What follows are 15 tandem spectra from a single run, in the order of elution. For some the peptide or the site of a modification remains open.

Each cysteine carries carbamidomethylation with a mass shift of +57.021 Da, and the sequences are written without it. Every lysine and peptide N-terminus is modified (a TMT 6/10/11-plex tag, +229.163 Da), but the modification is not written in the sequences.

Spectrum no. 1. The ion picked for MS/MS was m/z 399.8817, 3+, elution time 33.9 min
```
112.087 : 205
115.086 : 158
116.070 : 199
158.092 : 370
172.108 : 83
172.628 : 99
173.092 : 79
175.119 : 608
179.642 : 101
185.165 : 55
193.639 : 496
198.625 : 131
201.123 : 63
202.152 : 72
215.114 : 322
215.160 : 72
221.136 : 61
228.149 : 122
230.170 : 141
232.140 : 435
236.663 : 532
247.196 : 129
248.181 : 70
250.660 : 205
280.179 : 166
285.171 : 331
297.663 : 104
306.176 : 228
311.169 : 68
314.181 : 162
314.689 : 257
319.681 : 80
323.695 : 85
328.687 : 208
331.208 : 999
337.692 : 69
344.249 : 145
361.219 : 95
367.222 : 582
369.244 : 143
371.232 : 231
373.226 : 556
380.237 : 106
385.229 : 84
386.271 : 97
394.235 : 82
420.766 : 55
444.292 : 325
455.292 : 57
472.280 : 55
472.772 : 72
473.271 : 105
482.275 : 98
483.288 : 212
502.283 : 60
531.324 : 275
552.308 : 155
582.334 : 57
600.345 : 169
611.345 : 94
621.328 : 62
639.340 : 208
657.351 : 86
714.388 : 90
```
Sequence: RNS(+79.97)SIVGR (98%)
Annotated peaks:
mz,ion
331.208,y3
175.119,y1
367.222,precursor-H3PO4+++
193.639,b1++
232.140,y2
158.092,y1-NH3
285.171,b3-H3PO4++
444.292,y4
215.114,y2-NH3
531.324,y5
483.288,b2-NH3
328.687,b4-H3PO4++
112.087,immonium R-NH3
250.660,b2++
600.345,y6-H3PO4
314.181,y3-NH3
230.170,intact tag
386.271,b1
714.388,y7-H3PO4
385.229,b5-H3PO4++
201.123,internal SI

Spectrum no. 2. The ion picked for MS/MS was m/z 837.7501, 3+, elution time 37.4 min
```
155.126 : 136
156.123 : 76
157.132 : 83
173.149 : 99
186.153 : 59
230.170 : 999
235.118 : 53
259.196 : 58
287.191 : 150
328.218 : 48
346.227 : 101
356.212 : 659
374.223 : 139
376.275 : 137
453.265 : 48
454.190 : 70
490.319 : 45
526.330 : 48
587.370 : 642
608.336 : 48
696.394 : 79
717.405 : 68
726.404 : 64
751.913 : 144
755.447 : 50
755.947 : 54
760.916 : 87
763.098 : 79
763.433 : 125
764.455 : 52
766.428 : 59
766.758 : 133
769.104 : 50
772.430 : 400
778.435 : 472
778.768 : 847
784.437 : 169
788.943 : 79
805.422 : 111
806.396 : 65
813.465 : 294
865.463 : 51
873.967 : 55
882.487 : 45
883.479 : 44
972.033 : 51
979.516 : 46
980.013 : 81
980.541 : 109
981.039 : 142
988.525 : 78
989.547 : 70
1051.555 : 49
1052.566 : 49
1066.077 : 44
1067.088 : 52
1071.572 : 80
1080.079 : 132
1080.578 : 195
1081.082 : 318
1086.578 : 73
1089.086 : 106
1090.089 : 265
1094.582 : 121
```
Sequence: GS(+79.97)PHSEGGKRS(+79.97)PEPNK (75%) / GSPHS(+79.97)EGGKRS(+79.97)PEPNK (25%)
The fragments leave the site open.
Annotated peaks (best match):
mz,ion
230.170,intact tag
356.212,b2-H3PO4
587.370,y3
813.465,y5
287.191,b1
981.039,y14-H3PO4++ iso1
376.275,y1
980.541,y14-H3PO4++
454.190,b2
717.405,b10-H3PO4++
806.396,b6-H3PO4
259.196,a1
755.947,y10-H3PO4++ iso1
755.447,y10-H3PO4++
453.265,b3-H3PO4
490.319,y2
882.487,y6-H3PO4

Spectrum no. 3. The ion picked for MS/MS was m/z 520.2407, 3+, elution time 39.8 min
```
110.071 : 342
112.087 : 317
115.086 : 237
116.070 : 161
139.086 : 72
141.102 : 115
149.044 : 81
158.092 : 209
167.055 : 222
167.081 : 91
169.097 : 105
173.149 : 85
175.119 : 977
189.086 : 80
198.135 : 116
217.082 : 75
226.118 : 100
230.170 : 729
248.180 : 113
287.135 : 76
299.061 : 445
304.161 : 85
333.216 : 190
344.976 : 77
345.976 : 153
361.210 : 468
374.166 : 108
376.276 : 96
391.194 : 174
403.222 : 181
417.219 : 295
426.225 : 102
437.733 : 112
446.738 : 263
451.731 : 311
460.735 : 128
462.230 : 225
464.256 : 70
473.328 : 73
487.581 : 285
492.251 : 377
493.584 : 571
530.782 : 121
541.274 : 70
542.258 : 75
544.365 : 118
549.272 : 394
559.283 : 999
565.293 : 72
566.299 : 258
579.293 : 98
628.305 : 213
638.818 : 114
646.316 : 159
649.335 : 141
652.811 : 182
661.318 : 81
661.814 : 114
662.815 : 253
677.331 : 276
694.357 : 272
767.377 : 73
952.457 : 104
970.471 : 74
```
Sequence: MMGQRS(+79.97)PASER (99%)
Annotated peaks:
mz,ion
559.283,y5
175.119,y1
230.170,intact tag
361.210,b1
549.272,b3
492.251,b2
112.087,immonium R-NH3
451.731,b6-H3PO4++
417.219,b5++
487.581,precursor-H3PO4+++
677.331,b4
462.230,y4
628.305,y6-H3PO4
158.092,y1-NH3
333.216,a1
391.194,y3
649.335,a4
141.102,internal PA-CO
374.166,y3-NH3
169.097,internal PA
579.293,b9-H3PO4++
304.161,y2
189.086,internal SE-CO
287.135,y2-NH3
217.082,internal SE
542.258,y5-NH3
464.256,a2
541.274,y5-H2O

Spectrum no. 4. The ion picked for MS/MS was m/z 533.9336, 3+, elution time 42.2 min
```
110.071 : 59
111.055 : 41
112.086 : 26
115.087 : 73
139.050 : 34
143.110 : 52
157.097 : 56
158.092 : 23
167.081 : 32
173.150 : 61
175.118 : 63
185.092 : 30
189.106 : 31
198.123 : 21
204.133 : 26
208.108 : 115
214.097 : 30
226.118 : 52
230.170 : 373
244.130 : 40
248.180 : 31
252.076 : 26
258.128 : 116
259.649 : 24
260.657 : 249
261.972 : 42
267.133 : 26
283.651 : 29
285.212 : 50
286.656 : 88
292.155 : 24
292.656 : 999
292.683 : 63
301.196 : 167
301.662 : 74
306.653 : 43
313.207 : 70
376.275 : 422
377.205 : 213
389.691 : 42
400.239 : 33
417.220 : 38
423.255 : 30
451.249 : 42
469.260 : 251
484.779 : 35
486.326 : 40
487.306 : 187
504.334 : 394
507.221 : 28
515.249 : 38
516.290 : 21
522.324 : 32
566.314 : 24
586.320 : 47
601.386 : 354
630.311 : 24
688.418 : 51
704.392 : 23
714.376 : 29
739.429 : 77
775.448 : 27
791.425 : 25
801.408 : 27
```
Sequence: M(+15.99)SS(+79.97)PPSSPQK (85%) / M(+15.99)S(+79.97)SPPSSPQK (15%)
The fragments leave the site open.
Annotated peaks (best match):
mz,ion
376.275,y1
504.334,y2
230.170,intact tag
601.386,y3
377.205,b1
487.306,y2-NH3
301.196,y3++
292.683,y3-NH3++
688.418,y4
486.326,y2-H2O
400.239,b2-CH4SO
775.448,y5
630.311,b4-H3PO4

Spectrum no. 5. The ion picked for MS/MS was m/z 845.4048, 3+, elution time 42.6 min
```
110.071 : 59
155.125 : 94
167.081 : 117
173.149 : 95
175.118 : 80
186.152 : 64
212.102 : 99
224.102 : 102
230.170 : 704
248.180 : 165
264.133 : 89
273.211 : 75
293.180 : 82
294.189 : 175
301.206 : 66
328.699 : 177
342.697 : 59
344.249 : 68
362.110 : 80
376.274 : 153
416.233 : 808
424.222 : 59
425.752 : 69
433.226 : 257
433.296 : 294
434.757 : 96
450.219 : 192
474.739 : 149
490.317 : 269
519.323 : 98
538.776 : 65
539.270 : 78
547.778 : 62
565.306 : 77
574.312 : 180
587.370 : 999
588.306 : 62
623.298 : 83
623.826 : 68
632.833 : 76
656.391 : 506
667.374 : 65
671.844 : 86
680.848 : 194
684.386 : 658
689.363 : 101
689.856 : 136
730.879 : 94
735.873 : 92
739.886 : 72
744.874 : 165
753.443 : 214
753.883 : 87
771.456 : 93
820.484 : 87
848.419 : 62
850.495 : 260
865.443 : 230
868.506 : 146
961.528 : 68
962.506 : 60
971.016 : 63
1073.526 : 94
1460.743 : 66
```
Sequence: ADHRSS(+79.97)PNVANQPPS(+79.97)PGGK (85%) / ADHRS(+79.97)SPNVANQPPS(+79.97)PGGK (10%)
The fragments leave the site open.
Annotated peaks (best match):
mz,ion
587.370,y4
416.233,b2
230.170,intact tag
656.391,y5-H3PO4
433.296,y2
490.317,y3
850.495,y7-H3PO4
433.226,b6-H3PO4++
865.443,b6-H3PO4
753.443,y6-H3PO4
680.848,y11++
328.699,y5-H3PO4++
294.189,y4++
744.874,b12-H3PO4++
376.274,y1
474.739,y7++
212.102,internal PN
671.844,y11-H2O++
362.110,internal PPS(+79.97)
273.211,a1
425.752,y7-H3PO4++
623.826,b10-H3PO4++
301.206,b1
588.306,b9-H3PO4++
962.506,b7-H3PO4
110.071,immonium H

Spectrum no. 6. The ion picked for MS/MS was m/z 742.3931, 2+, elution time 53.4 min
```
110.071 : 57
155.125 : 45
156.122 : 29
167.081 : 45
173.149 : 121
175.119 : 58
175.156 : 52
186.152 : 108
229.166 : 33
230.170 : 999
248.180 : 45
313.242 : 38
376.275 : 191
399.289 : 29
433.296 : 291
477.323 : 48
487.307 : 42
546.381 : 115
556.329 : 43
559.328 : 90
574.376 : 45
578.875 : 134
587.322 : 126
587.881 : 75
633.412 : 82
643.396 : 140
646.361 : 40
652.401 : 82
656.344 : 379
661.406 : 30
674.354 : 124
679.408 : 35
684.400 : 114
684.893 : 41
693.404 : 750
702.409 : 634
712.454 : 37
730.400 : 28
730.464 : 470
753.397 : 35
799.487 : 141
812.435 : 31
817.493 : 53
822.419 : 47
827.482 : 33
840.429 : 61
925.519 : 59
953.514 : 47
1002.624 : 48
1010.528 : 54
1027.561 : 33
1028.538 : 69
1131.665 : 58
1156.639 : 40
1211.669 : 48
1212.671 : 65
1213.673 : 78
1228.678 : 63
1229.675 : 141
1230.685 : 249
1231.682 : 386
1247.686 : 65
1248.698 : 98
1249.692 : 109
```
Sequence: EEVS(+79.97)PLGSK (85%) / EEVS(+79.97)PLSGK (15%)
The peaks leave doubt about the order of one residue pair.
Annotated peaks (best match):
mz,ion
230.170,intact tag
693.404,precursor-H3PO4++
730.464,y5
656.344,b4-H3PO4
376.275,y1
799.487,y6-H3PO4
587.322,b3
559.328,a3
633.412,y4
1010.528,b8-H3PO4
712.454,y5-H2O
753.397,b5-H3PO4

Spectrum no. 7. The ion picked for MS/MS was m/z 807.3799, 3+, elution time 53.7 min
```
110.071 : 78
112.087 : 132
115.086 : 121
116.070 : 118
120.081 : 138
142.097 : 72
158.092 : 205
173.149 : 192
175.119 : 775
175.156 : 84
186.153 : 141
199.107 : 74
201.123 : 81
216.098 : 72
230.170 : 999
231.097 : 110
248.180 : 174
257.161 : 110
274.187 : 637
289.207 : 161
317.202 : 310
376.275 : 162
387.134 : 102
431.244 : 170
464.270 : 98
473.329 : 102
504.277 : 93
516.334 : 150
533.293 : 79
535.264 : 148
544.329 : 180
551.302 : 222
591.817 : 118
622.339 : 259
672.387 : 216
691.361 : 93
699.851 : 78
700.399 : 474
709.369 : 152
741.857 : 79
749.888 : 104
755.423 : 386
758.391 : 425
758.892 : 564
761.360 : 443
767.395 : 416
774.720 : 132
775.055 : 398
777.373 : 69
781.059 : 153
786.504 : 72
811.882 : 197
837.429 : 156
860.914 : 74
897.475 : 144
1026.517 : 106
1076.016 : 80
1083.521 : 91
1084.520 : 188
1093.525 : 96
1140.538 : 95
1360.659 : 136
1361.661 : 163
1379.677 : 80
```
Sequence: SFSASQSTDREGAS(+79.97)PVTEVR (99%)
Annotated peaks:
mz,ion
230.170,intact tag
175.119,y1
274.187,y2
700.399,y6
317.202,b1
622.339,b4
551.302,b3
158.092,y1-NH3
811.882,b14-H3PO4++
289.207,a1
837.429,b6
709.369,b5
897.475,y9-H3PO4
120.081,immonium F
112.087,immonium R-NH3
774.720,precursor-H3PO4+++
591.817,y11-H3PO4++
257.161,y2-NH3
1026.517,y10-H3PO4
464.270,b2
1140.538,b9
691.361,b5-H2O
504.277,y4
533.293,b3-H2O
741.857,b12++
699.851,y13-H3PO4++
777.373,b13++

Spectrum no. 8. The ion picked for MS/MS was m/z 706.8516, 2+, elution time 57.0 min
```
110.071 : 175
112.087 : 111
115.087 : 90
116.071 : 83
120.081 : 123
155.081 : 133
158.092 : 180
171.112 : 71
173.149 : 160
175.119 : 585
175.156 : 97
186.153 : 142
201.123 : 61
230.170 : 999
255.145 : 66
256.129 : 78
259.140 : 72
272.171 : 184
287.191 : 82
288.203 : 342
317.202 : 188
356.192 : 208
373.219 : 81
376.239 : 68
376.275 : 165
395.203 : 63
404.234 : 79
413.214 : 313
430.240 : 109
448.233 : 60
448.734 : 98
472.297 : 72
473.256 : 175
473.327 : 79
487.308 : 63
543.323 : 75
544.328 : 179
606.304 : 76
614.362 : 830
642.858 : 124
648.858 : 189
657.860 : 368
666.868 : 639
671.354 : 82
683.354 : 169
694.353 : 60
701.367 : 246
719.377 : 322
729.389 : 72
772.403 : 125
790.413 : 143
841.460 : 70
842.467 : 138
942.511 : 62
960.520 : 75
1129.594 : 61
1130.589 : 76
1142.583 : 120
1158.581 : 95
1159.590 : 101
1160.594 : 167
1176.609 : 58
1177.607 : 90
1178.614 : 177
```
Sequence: SSS(+79.97)LDALGPTR (98%)
Annotated peaks:
mz,ion
230.170,intact tag
614.362,y6
175.119,y1
657.860,precursor-H3PO4++
413.214,y4-NH3
701.367,b5-H3PO4
356.192,y3-NH3
317.202,b1
158.092,y1-NH3
473.256,b3-H3PO4
842.467,y8
772.403,b6-H3PO4
112.087,immonium R-NH3
430.240,y4
373.219,y3
404.234,b2
256.129,internal GPT
543.323,y5
259.140,y2-NH3
729.389,y7
376.239,a2
942.511,b8-H3PO4

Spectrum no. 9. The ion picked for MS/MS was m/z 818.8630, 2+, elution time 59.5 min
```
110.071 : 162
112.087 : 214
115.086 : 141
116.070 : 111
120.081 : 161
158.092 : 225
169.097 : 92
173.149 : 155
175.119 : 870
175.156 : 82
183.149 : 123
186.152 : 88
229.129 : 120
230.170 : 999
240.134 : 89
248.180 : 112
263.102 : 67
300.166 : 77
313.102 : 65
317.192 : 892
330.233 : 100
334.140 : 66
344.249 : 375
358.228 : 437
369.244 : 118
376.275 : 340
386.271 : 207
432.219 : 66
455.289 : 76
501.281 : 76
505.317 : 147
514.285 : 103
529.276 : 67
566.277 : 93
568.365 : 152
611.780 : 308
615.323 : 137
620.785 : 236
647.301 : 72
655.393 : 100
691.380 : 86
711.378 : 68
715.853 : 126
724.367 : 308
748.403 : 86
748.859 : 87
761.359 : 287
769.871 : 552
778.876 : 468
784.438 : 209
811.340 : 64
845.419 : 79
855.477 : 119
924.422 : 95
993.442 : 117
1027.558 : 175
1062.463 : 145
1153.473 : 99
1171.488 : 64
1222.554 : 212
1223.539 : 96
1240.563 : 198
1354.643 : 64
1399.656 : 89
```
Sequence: S(+79.97)CGVIS(+79.97)MPVAAR (90%)
Annotated peaks:
mz,ion
230.170,intact tag
317.192,y3
175.119,y1
769.871,precursor-H3PO4++
611.780,y11-H2O++
620.785,y11++
158.092,y1-NH3
112.087,immonium R-NH3
1222.554,b9-H3PO4
1240.563,y11
615.323,b4-H3PO4
229.129,y2-NH3
1223.539,y11-NH3
924.422,y8
300.166,y3-NH3
811.340,y7

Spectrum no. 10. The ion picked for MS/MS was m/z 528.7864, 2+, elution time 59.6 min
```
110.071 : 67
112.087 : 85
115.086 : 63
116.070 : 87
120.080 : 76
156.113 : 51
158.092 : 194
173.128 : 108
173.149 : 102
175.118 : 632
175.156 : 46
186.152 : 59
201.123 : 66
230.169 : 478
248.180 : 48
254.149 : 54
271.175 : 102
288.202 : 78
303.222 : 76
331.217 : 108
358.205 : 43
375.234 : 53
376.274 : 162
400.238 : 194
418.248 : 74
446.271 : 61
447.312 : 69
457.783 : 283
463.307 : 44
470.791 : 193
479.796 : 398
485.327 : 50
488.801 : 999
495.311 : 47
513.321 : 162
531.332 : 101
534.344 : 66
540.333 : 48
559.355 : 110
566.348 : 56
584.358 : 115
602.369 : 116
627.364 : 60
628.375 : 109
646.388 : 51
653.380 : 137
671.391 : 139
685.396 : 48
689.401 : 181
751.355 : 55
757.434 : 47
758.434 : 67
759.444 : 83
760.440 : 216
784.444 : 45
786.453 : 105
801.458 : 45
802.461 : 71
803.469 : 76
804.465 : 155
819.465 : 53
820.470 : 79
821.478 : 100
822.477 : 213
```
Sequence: TS(+79.97)LASLR (85%) / TS(+79.97)IASLR (10%)
The sequence fits with Ile and with Leu.
Annotated peaks (best match):
mz,ion
175.118,y1
230.169,intact tag
479.796,precursor-H3PO4++
400.238,b2-H3PO4
158.092,y1-NH3
513.321,b3-H3PO4
671.391,b5-H3PO4
584.358,b4-H3PO4
559.355,y5
628.375,y6-H3PO4
331.217,b1
271.175,y2-NH3
112.087,immonium R-NH3
288.202,y2
303.222,a1
446.271,y4
751.355,b5-H2O
375.234,y3
358.205,y3-NH3

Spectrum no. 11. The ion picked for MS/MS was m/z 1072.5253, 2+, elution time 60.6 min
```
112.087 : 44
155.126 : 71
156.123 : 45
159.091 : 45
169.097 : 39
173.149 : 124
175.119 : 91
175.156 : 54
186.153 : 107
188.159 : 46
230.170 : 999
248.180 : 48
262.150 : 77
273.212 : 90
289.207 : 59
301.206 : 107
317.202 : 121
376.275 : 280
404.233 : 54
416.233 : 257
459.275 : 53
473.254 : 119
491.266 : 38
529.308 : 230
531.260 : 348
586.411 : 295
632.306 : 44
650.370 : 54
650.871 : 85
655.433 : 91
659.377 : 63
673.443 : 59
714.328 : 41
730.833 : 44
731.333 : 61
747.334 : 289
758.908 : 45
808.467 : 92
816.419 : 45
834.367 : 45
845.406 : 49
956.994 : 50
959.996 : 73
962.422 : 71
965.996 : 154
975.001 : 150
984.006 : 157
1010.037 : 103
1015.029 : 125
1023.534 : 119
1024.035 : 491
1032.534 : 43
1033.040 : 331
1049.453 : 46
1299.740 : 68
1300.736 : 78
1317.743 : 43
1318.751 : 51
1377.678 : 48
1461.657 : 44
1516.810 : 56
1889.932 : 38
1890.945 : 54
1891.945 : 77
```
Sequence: ADDTDSQSWRS(+79.97)PLK (85%) / ADDTDSQS(+79.97)WRSPLK (10%)
The fragments leave the site open.
Annotated peaks (best match):
mz,ion
230.170,intact tag
531.260,b3
586.411,y3
747.334,b5
376.275,y1
416.233,b2
1023.534,precursor-H3PO4++
301.206,b1
655.433,y4-H3PO4
273.212,a1
650.871,y9-H3PO4++ iso1
1300.736,y9-H3PO4 iso1
962.422,b7
1299.740,y9-H3PO4
731.333,b11-H3PO4++ iso1
650.370,y9-H3PO4++
1049.453,b8
834.367,b6
159.091,immonium W
112.087,immonium R-NH3
632.306,b4
730.833,b11-H3PO4++

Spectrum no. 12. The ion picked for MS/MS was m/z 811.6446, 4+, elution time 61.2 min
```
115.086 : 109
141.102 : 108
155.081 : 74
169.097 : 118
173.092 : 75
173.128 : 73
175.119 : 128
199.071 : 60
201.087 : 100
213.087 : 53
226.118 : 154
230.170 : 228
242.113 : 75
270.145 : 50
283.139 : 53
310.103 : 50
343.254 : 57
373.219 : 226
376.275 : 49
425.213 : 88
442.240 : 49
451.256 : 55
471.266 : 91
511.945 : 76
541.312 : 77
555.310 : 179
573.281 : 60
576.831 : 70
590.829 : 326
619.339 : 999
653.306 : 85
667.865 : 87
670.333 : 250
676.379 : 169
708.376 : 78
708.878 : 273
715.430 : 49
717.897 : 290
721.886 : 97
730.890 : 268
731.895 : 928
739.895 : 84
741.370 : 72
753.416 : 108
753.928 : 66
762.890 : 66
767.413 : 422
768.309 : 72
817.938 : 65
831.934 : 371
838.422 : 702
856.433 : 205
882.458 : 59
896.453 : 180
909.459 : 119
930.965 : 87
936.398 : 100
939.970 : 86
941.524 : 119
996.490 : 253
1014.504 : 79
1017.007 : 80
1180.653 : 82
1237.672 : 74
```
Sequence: ISREPEPAAGPQAEESATVSAPAPMS(+79.97)PTR (98%)
Annotated peaks:
mz,ion
619.339,b10++
731.895,b12++
838.422,y8-H3PO4
767.413,b13++
831.934,b14++
590.829,b9++
996.490,y10-H3PO4
670.333,y6-H3PO4
230.170,intact tag
373.219,y3
896.453,b15++
555.310,b8++
226.118,internal PQ
175.119,y1
909.459,y9-H3PO4
941.524,b6
169.097,internal PA
141.102,internal PA-CO
936.398,y8
201.087,internal AE
471.266,b6++
667.865,b11++
930.965,b16-H2O++
939.970,b16++
1180.653,b9
1017.007,b18-H2O++
173.092,internal AT
155.081,internal GP
1237.672,b10
741.370,y7-H3PO4
768.309,y6
573.281,y5-H3PO4
343.254,b1
283.139,internal GPQ
442.240,y4-H3PO4
715.430,b4

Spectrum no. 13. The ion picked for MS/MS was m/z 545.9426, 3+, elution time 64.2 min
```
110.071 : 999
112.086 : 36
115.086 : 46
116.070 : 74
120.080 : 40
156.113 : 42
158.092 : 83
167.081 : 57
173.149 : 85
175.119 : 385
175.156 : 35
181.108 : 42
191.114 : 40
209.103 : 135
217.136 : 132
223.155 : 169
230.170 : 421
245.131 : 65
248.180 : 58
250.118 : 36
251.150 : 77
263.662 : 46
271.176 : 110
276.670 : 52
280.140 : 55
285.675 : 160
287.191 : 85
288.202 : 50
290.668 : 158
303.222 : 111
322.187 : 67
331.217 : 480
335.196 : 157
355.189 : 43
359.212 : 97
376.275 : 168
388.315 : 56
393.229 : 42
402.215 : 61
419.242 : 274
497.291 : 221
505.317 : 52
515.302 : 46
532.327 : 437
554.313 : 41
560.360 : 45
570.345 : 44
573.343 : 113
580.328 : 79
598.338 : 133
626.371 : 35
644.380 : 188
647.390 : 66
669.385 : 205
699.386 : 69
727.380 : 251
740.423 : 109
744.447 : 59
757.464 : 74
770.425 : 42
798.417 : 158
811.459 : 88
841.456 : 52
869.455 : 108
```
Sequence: TPST(+79.97)EAAHIMLR (60%) / TPS(+79.97)TEAAHIMLR (35%)
The fragments leave the site open.
Annotated peaks (best match):
mz,ion
110.071,immonium H
331.217,b1
532.327,y4
230.170,intact tag
175.119,y1
419.242,y3
727.380,b5-H3PO4
497.291,b3-H2O
669.385,y5
223.155,internal HI-CO
798.417,b6-H3PO4
335.196,y5++
209.103,internal AH
598.338,b4-H3PO4
217.136,internal IM-CO
303.222,a1
271.176,y2-NH3
740.423,y6
869.455,b7-H3PO4
811.459,y7
158.092,y1-NH3
251.150,internal HI
322.187,internal AHI
245.131,internal IM
402.215,y3-NH3
280.140,internal AAH
288.202,y2
515.302,b3
181.108,internal AH-CO
112.086,immonium R-NH3

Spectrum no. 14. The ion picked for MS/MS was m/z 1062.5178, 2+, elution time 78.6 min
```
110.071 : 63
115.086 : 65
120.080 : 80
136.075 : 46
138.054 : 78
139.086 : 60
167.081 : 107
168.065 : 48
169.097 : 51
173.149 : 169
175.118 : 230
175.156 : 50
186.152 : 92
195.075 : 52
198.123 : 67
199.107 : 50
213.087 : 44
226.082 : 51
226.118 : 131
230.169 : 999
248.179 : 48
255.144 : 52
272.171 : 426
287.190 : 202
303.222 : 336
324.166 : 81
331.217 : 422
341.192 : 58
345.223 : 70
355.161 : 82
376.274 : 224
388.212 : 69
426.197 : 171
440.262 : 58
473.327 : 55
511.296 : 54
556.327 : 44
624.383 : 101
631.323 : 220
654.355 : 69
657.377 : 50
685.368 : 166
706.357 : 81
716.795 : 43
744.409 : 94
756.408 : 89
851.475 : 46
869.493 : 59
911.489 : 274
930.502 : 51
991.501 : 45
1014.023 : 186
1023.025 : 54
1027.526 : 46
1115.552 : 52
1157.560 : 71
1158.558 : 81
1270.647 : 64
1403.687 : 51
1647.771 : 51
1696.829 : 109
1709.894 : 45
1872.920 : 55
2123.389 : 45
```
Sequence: TPQEAIMDGTEIAVS(+79.97)PR (99%)
Annotated peaks:
mz,ion
230.169,intact tag
272.171,y2
331.217,b1
303.222,a1
911.489,y9-H3PO4
175.118,y1
426.197,internal PQEA
685.368,b4
624.383,y6-H3PO4
756.408,b5
355.161,internal PQE
1158.558,y11-H3PO4 iso1
1157.560,y11-H3PO4
1270.647,y12-H3PO4
869.493,b6
440.262,y4-H3PO4
341.192,y3-H3PO4
511.296,y5-H3PO4
255.144,y2-NH3
1115.552,b8
657.377,a4
851.475,b6-H2O
556.327,b3

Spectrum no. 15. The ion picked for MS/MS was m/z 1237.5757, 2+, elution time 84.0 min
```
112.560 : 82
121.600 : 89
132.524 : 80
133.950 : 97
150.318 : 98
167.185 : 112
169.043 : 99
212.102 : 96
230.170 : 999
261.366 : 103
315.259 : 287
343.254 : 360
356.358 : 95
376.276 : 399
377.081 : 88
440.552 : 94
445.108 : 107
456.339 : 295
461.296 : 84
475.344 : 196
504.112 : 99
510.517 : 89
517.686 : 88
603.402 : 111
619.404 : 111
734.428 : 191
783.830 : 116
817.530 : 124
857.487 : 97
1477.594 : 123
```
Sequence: IIYDS(+79.97)DSES(+79.97)EETLQVK (45%) / IIYDS(+79.97)DS(+79.97)ESEETLQVK (35%) / IIYDSDS(+79.97)ES(+79.97)EETLQVK (15%)
The fragments leave the site open.
Annotated peaks (best match):
mz,ion
230.170,intact tag
376.276,y1
343.254,b1
456.339,b2
315.259,a1
475.344,y2
734.428,b4
817.530,y5
619.404,b3
603.402,y3

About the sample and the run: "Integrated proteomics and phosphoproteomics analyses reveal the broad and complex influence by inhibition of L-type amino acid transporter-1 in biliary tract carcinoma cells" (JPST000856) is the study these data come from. The sample comes from Homo sapiens. Four biliary tract cancer cell lines were treated with the LAT1-specific inhibitor JPH203 to examine changes in protein expression and phosphorylation signalling. Treated and control samples of each cell line were labelled with tandem mass tags and analysed as whole proteome and as IMAC-enriched phosphoproteome, each labelled set split into several fractions. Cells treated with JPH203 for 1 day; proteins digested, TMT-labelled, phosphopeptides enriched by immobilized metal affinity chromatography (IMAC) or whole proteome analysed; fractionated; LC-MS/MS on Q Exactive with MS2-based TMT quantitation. Sample details: strain: HuCCT1; material: biliary tract cancer cells; extract: IMAC phosphopeptide enrichment. Enzyme: trypsin. Instrument of acquisition: Q Exactive.